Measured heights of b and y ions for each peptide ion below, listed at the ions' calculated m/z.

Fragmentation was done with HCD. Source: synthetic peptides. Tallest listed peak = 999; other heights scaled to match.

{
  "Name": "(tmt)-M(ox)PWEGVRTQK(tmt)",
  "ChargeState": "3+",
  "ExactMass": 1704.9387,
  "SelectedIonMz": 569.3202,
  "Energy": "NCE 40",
  "mz_values": [303.195,376.276,377.206,381.245,430.779,459.290,504.334,523.811,605.382,616.851,660.338,665.377,789.380,846.402,917.573,1046.616,1232.695],
  "intensity_values": [20,290,140,40,30,659,220,60,380,70,30,999,20,50,30,40,20],
  "assignment": ["y3^2","y1","b1","y4^2","y5^2","y6^2","y2","y7^2","y3","y8^2","b3","y9^2","b4","b5","y6","y7","y8"]
}

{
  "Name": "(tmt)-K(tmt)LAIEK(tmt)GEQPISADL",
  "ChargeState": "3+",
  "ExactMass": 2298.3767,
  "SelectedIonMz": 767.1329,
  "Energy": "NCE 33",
  "mz_values": [132.102,247.129,294.218,318.166,350.760,386.278,405.198,442.820,507.342,587.428,615.335,685.971,714.481,771.549,779.003,843.032,884.633,891.558,948.100,991.616,1013.676,1027.135,1084.648],
  "intensity_values": [128,425,64,21,85,255,85,128,106,64,213,149,64,43,425,999,21,85,213,106,43,21,106],
  "assignment": ["y1","y2","b1^2","y3","b2^2","b3^2","y4","b4^2","b5^2","b1","y6","b6^2","b7^2","b3","b8^2","b9^2","b4","b10^2","b11^2","b12^2","b5","b13^2","b14^2"]
}

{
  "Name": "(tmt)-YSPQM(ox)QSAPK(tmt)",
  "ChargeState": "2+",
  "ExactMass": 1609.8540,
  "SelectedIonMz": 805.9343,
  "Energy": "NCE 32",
  "mz_values": [376.276,393.234,473.328,480.266,544.366,566.305,609.821,631.398,705.377,759.456,852.412,906.492,980.471,1131.603,1138.540,1218.635],
  "intensity_values": [60,440,999,509,190,130,80,190,140,120,40,60,60,200,250,110],
  "assignment": ["y1","b1","y2","b2","y3","y8^2","y9^2","y4","b4","y5","b5","y6","b6","y8","b8","y9"]
}

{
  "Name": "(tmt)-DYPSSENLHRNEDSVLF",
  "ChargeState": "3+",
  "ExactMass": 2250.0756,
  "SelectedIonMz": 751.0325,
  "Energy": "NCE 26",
  "mz_values": [166.086,279.170,345.197,508.260,558.775,636.807,672.339,692.345,714.857,771.879,836.400,893.913,908.420,937.429,979.484,986.964,1022.463,1043.506,1116.543,1135.547],
  "intensity_values": [135,364,42,31,21,21,10,21,42,10,42,156,31,344,42,999,31,208,21,21],
  "assignment": ["y1","y2","b1","b2","y9^2","b9^2","y11^2","b4","b10^2","b11^2","b12^2","b13^2","b6","b14^2","y8","b15^2","b7","b16^2","y9","b8"]
}

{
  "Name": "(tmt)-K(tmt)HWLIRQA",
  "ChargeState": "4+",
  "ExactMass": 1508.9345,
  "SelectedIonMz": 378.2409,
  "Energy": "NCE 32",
  "mz_values": [218.114,242.167,294.218,304.194,341.888,362.747,374.215,431.617,455.787,487.299,512.329,587.428,600.383,786.462],
  "intensity_values": [10,80,280,80,20,999,100,20,180,360,50,50,200,30],
  "assignment": ["y2","b2^3","b1^2","b3^3","b4^3","b2^2","y3","b6^3","b3^2","y4","b4^2","b1","y5","y6"]
}

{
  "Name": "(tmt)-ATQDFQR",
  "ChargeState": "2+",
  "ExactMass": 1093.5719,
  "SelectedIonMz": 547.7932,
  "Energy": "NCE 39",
  "mz_values": [175.119,301.207,303.178,402.255,450.246,530.314,645.341,693.331,792.409,794.379],
  "intensity_values": [559,180,20,110,739,140,999,30,230,110],
  "assignment": ["y1","b1","y2","b2","y3","b3","b4","y5","b5","y6"]
}

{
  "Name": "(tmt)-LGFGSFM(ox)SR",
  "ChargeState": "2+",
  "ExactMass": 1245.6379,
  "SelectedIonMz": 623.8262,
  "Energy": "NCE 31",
  "mz_values": [175.119,262.151,343.254,400.276,547.344,604.366,691.398,700.308,838.466,847.377,904.398,985.501,1072.533],
  "intensity_values": [811,188,858,306,317,317,881,118,999,94,588,259,141],
  "assignment": ["y1","y2","b1","b2","b3","b4","b5","y6","b6","y7","y8","b7","b8"]
}

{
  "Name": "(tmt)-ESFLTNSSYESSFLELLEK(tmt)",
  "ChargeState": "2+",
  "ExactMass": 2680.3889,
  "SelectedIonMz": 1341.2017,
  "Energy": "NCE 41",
  "mz_values": [359.213,376.276,446.245,505.318,593.313,618.402,706.397,731.486,807.445,860.529,921.488,973.613,1008.520,1095.552,1120.682,1207.714,1258.615,1294.746,1387.658,1423.788,1474.690,1561.722,1586.852],
  "intensity_values": [589,609,789,410,999,380,769,330,360,190,310,130,210,230,50,60,90,60,120,40,40,30,20],
  "assignment": ["b1","y1","b2","y2","b3","y3","b4","y4","b5","y5","b6","y6","b7","b8","y7","y8","b9","y9","b10","y10","b11","b12","y11"]
}